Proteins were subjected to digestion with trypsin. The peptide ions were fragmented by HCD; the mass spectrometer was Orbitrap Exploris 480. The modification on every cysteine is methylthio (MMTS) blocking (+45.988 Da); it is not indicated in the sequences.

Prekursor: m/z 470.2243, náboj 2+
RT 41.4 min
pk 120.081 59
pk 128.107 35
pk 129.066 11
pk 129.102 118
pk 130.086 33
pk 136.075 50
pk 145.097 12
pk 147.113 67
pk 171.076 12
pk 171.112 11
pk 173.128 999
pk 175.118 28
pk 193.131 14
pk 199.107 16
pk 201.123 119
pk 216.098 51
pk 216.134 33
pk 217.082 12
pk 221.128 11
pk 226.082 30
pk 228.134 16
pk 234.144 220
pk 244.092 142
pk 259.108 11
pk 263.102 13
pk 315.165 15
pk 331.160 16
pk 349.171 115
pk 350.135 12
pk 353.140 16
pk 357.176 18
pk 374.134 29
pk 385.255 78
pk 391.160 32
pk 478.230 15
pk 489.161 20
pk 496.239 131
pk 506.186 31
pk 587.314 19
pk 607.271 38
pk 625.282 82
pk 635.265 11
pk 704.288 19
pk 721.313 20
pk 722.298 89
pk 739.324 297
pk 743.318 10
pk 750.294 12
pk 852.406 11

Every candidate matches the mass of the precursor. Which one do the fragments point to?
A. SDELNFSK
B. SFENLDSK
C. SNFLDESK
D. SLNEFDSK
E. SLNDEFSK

D

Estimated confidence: high
Fragment ions: a2 = 173.13 | y6 = 739.32 | y2 = 234.14 | internal NE = 244.09 | y4 = 496.24 | b2 = 201.12 | y1-H2O = 129.10 | y3 = 349.17 | y6-NH3 = 722.30 | y5 = 625.28 | y1 = 147.11 | immonium F = 120.08 | internal NE-CO = 216.10 | y5-H2O = 607.27 | y2-H2O = 216.13 | y1-NH3 = 130.09 | internal NEF = 391.16 | internal NEFD = 506.19 | internal NE-H2O = 226.08 | y6-H2O = 721.31 | internal LNE = 357.18 | y3-H2O = 331.16 | internal LN = 228.13 | b3 = 315.17 | y4-H2O = 478.23 | internal FD = 263.10 | internal FDS = 350.14 | y7 = 852.41